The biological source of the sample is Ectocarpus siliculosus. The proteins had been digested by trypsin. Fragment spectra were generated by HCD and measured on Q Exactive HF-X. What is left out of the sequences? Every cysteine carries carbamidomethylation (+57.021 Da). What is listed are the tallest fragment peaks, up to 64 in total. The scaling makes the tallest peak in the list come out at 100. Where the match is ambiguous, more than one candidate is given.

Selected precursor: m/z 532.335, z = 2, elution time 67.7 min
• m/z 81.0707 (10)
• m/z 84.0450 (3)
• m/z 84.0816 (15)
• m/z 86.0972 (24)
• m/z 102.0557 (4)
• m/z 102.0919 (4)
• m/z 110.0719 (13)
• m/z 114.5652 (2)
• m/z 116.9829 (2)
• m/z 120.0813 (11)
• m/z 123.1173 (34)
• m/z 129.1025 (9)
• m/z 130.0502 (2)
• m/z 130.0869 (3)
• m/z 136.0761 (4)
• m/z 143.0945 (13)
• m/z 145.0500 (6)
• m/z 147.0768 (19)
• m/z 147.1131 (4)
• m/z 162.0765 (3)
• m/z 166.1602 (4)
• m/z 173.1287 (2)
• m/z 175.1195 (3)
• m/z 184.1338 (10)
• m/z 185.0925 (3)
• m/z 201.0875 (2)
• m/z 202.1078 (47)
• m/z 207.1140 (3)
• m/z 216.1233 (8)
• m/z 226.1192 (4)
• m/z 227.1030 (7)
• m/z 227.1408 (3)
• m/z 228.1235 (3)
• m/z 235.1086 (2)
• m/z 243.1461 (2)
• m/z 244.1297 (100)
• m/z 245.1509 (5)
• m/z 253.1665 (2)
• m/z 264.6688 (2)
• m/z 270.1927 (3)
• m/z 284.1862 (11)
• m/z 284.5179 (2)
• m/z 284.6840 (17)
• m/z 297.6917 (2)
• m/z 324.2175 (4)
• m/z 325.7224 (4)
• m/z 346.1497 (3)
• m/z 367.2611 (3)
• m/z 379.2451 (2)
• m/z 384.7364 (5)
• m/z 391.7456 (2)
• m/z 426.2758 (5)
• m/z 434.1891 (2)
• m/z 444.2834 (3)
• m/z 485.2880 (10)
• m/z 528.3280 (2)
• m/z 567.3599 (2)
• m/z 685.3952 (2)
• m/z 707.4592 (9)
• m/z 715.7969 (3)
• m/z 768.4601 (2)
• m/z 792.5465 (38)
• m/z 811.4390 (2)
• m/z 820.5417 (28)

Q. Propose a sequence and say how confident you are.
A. LRIPLGGLPQ (prob. 99%)

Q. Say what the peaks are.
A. y1 (147.0768); y2 (244.1297); b2 (270.1927); b6^2 (325.7224); b7 (707.4592); b8 (820.5417); y1-NH3 (130.0502); y2-H2O (226.1192); y2-NH3 (227.1030); b2-NH3 (253.1665); a8 (792.5465); Q-NH3 immonium (84.0450); L/I immonium (86.0972)